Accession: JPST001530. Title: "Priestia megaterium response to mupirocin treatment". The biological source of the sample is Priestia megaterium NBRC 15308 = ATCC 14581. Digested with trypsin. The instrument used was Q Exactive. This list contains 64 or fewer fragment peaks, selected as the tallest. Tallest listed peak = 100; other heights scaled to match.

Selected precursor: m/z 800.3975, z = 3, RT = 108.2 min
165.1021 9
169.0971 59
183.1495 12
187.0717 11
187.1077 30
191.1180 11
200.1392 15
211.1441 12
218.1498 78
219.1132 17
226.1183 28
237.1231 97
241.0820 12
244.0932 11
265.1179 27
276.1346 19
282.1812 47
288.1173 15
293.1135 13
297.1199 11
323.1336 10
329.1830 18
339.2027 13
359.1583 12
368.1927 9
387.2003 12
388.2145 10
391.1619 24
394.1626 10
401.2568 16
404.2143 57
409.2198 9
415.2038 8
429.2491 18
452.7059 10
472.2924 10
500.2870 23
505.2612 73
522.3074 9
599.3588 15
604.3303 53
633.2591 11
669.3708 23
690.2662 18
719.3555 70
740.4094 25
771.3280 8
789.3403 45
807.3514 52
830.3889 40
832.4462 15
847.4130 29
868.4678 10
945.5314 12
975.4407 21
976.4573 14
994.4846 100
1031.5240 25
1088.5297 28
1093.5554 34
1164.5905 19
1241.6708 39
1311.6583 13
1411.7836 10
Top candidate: TYEEGAGVPALFAVFQDVTGEAK (prob. 0.99)
Mods: none
Chemical formula: C109H163N25O36
Monoisotopic mass: 2398.1693 Da
Matched intensity: 74%
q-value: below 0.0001
Species: Priestia megaterium
Precursor neutral mass: 2398.171 Da
Residues the ladder does not order: T1-Y2, E4-V8, P9-A10, G20-E21, A22-K23
Matched peaks: 994.48 -> y(9) | 237.12 -> a(2) | 218.15 -> y(2) | 505.26 -> y(5) | 719.36 -> y(7) | 169.10 -> int. PA | 404.21 -> y(4) | 604.33 -> y(6) | 807.35 -> b(8) | 282.18 -> int. PAL | 789.34 -> b(8)-H2O | 830.39 -> y(8)-NH3 | 1093.56 -> y(10) | 847.41 -> y(8) | 1088.53 -> b(11) | 265.12 -> b(2) | 391.16 -> int. FQD | 500.29 -> int. PALFA | 975.44 -> b(10) | 1164.59 -> y(11) | 276.13 -> int. FQ | 429.25 -> int. PALF | 329.18 -> y(3)-H2O | 690.27 -> b(7)-H2O | 219.11 -> int. FA | 599.36 -> int. PALFAV | 200.14 -> y(2)-H2O | 288.12 -> int. TGE | 1311.66 -> y(12) | 293.11 -> int. YE | 359.16 -> int. TGEA | 191.12 -> int. FA-CO | 187.07 -> int. EG | 244.09 -> int. QD | 394.16 -> b(3) | 415.20 -> y(8)-H2O++
Likely co-fragmented peptide: DVPQLIWHGLPLYQAFLFSR (3+), giving 409.22 -> y(3) | 522.31 -> y(4) | 669.37 -> y(5) | 740.41 -> y(6) | 868.47 -> y(7) | 1031.52 -> y(8) | 1241.67 -> y(10)